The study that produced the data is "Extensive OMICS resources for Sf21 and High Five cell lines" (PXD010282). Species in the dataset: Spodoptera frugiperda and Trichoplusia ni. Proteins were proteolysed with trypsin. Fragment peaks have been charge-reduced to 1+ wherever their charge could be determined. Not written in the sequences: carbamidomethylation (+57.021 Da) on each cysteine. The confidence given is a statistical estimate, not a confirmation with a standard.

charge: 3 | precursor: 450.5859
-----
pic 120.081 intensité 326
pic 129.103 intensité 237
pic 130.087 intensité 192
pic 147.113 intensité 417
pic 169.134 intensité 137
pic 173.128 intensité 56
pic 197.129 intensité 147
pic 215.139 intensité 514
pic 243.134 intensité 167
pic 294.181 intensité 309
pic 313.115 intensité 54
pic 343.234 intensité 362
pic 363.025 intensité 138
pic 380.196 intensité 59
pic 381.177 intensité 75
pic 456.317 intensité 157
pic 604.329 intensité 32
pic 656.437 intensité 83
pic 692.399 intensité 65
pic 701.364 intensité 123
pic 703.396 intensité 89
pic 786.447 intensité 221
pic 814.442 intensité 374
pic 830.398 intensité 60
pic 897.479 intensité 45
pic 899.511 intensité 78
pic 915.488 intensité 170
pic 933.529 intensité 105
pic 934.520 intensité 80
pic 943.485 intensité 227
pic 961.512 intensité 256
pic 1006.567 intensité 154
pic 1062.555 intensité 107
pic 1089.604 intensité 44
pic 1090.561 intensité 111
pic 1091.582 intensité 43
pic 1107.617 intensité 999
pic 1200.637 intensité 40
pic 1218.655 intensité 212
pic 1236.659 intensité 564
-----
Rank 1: LETSARPTSLFK
Probability correct: 0.99
PTMs: none; Elemental formula: C60H100N16O19; Precursor error: +0.6 ppm; Matched intensity: 60%; Protein's organism: Trichoplusia ni; Measured neutral mass: 1348.736 Da; Order taken from the database: S4-R6, P7-S9
Peak annotations:
ion	m/z
imm. F	120.081
y1-H2O	129.103
y1-NH3	130.087
y1	147.113
a2	215.139
b2	243.134
y2	294.181
y6	692.399
a9	915.488
b9	943.485
y9	1006.567
y10-H2O	1089.604
y10	1107.617
y11-H2O	1218.655
y11	1236.659